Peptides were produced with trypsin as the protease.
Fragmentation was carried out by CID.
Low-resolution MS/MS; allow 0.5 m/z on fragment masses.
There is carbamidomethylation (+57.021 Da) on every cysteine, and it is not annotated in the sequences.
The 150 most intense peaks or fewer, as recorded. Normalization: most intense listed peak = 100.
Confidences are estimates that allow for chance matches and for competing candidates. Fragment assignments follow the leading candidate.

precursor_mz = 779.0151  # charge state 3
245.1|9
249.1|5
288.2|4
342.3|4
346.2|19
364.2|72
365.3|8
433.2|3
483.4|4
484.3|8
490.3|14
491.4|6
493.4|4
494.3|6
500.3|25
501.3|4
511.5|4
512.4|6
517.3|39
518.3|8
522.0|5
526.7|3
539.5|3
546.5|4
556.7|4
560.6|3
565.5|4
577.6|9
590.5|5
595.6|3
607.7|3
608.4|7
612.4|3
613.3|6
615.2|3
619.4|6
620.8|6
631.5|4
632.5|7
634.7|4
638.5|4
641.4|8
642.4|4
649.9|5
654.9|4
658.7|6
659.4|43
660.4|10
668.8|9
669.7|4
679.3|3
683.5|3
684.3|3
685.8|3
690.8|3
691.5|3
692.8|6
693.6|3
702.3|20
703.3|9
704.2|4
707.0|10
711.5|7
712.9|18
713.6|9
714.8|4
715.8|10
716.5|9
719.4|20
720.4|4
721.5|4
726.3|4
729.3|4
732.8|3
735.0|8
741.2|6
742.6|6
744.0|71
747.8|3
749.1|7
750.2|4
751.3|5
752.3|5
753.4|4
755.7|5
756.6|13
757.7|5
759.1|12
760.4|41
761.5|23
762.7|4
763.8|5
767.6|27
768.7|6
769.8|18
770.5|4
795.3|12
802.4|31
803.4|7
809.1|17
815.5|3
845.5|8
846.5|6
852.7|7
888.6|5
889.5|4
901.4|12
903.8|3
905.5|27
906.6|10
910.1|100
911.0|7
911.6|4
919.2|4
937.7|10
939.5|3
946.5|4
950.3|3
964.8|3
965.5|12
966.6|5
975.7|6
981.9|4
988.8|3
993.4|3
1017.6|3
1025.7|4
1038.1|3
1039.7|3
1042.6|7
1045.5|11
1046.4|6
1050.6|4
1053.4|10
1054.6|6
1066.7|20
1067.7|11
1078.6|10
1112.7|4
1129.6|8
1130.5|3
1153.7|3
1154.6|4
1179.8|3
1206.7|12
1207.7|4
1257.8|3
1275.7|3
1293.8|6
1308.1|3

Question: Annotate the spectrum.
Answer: 517.3 is y4; 719.4 is y6; 905.5 is y7; 1042.6 is y8; 1129.6 is y9; 767.6 is y12 2+; 760.4 is y18 3+; 802.4 is b7; 965.5 is b8; 1078.6 is b9; 1206.7 is b10; 715.8 is b12 2+; 809.1 is b13 2+; 910.1 is b15 2+; 500.3 is y4-NH3; 707.0 is b12-H2O 2+; 659.4 is a6 or y16-H2O 3+; 702.3 is y6-NH3 or y17-H2O 3+; 501.3 is y4-NH3 M+1; 518.3 is y4 M+1; 720.4 is y6 M+1; 803.4 is b7 M+1; 906.6 is y7 M+1; 966.6 is b8 M+1; 1130.5 is y9 M+1; 1207.7 is b10 M+1

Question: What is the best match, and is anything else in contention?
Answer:
1. GREACLDYIQSHWSDMRPN (0.99)

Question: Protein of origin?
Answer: Uncharacterized protein YbdZ (ybdZ, C0H3Q6), residues 43 to 61.

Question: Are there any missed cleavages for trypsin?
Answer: The peptide has 1, after R2.

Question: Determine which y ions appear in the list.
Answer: y4, y6, y7, y8, y9, y12 and y18.